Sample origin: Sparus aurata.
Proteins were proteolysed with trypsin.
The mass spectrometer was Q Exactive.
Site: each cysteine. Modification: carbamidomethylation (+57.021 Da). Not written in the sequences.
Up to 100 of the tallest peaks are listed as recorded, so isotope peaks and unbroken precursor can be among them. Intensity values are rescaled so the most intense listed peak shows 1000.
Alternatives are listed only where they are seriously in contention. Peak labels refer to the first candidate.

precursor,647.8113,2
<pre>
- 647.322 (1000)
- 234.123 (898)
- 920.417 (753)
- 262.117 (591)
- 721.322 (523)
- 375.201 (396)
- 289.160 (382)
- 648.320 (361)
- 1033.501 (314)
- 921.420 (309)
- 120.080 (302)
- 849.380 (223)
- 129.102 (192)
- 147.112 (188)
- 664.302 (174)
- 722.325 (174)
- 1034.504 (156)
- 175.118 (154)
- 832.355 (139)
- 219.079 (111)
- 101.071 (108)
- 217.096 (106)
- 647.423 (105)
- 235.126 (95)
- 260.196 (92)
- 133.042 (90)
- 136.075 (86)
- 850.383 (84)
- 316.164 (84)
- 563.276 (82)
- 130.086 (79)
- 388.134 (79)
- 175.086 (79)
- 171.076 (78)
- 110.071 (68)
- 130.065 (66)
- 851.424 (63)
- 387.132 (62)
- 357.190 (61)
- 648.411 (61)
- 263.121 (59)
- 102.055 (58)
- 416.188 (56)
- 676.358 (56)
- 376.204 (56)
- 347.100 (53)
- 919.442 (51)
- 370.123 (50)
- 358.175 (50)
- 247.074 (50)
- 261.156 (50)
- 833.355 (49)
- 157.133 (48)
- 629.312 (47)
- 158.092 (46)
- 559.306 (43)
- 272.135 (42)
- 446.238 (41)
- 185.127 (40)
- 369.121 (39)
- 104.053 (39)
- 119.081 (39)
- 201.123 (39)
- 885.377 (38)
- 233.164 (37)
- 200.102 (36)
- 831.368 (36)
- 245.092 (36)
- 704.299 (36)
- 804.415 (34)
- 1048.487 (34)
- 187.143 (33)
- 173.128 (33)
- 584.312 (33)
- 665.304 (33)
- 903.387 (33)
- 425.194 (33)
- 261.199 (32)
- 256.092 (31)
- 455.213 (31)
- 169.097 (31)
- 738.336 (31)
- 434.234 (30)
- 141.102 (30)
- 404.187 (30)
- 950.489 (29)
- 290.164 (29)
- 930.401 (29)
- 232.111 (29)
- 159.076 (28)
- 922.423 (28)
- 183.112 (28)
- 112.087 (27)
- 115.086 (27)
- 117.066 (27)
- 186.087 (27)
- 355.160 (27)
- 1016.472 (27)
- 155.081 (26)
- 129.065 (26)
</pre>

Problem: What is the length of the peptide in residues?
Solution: A total of 11 residues.

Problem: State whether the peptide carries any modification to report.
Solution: None to report.

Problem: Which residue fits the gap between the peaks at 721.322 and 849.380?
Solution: The match is glutamine (Q): gap 128.058, residue mass 128.059.

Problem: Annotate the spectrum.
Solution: 175.118 (y(1)) | 289.160 (y(2)) | 404.187 (y(3)) | 664.302 (y(5)) | 721.322 (y(6)) | 849.380 (y(7)) | 425.194 (y(7)++) | 920.417 (y(8)) | 1033.501 (y(9)) | 262.117 (b(2)) | 375.201 (b(3)) | 446.238 (b(4)) | 158.092 (y(1)-NH3) | 272.135 (y(2)-NH3) | 704.299 (y(6)-NH3) | 831.368 (y(7)-H2O) | 832.355 (y(7)-NH3) | 416.188 (y(7)-H2O++) | 903.387 (y(8)-NH3) | 1016.472 (y(9)-NH3) | 245.092 (b(2)-NH3) | 357.190 (b(3)-H2O) | 358.175 (b(3)-NH3) | 234.123 (a(2)) | 155.081 (internal GP) | 157.133 (internal IA-CO) | 185.127 (internal IA) | 186.087 (internal QG) | 200.102 (internal AQ) | 233.164 (internal FI-CO) | 261.156 (internal FI) | 101.071 (Imm-Q) | 112.087 (Imm-R-NH3) | 120.080 (Imm-F) | 136.075 (Imm-Y) | 235.126 (a(2) M+1) | 263.121 (b(2) M+1) | 290.164 (y(2) M+1) | 376.204 (b(3) M+1) | 665.304 (y(5) M+1) | 722.325 (y(6) M+1) | 833.355 (y(7)-NH3 M+1) | 850.383 (y(7) M+1) | 921.420 (y(8) M+1) | 922.423 (y(8) M+2) | 1034.504 (y(9) M+1)

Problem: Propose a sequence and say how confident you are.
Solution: NFIAQGPYDNR (0.99)

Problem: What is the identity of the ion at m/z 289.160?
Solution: m/z 289.160: y(2), the last 2 residues (NR), charge 1+.